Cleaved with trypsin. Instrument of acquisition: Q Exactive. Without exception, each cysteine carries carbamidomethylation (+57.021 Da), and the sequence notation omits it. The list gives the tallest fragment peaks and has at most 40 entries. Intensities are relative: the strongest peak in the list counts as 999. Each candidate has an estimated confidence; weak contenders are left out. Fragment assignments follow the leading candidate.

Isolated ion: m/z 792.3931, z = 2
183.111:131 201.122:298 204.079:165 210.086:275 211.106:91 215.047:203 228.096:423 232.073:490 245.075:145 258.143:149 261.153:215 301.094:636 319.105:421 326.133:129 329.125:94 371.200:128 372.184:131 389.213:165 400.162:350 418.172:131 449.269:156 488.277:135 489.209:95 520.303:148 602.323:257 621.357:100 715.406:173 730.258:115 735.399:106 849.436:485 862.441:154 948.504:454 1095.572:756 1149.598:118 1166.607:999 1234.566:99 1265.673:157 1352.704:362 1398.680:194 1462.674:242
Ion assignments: 449.269 = y4; 520.303 = y5 +A; 621.357 = y6 +T; 735.399 = y7 +N; 849.436 = y8 +N; 948.504 = y9 +V; 1095.572 = y10 +F; 1166.607 = y11 +A; 1265.673 = y12 +V; 1352.704 = y13 +S; 232.073 = b2 +AC; 319.105 = b3 +S; 418.172 = b4 +V; 489.209 = b5 +A; 301.094 = b3-H2O; 400.162 = b4-H2O; 204.079 = a2; 258.143 = int(SVA)
ID: ACSVAFVNNTASSKK (prob. 0.99)
Molecular formula: C66H110N20O23S
Share of listed intensity explained: 61%
Backbone bonds with an ion: 10 of 14
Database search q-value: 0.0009